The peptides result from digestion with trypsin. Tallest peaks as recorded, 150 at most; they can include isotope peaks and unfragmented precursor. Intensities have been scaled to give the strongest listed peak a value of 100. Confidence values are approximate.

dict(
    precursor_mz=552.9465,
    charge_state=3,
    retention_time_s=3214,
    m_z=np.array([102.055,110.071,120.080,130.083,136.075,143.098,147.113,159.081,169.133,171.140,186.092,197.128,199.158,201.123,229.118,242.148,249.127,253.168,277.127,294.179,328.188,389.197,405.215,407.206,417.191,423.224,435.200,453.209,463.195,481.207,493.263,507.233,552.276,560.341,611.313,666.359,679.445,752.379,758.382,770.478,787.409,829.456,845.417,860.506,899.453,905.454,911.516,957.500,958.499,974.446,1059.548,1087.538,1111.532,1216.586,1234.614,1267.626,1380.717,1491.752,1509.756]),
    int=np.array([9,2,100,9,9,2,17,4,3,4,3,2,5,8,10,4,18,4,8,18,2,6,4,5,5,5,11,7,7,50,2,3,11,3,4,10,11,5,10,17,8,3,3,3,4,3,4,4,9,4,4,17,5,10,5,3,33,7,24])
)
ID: FELRPDFSLEEFK 0.99
Modifications: none
Elemental formula: C78H113N17O23
Monoisotopic mass: 1655.8195 Da
Error: -1.1 ppm
Intensity explained: 50%
Bond coverage: 9 of 12
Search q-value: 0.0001
Measured neutral mass: 1655.818 Da
Annotated peaks: 147.11 -> y1 | 294.18 -> y2 | 423.22 -> y3 | 752.38 -> y6 | 899.45 -> y7 | 1111.53 -> y9 | 1267.63 -> y10 | 1380.72 -> y11 | 1509.76 -> y12 | 758.38 -> b6 | 905.45 -> b7 | 1234.61 -> b10 | 405.22 -> y3-H2O | 1491.75 -> y12-H2O | 1216.59 -> b10-H2O | 249.13 -> a2 | 201.12 -> internal-SL | 102.06 -> imm. E | 120.08 -> imm. F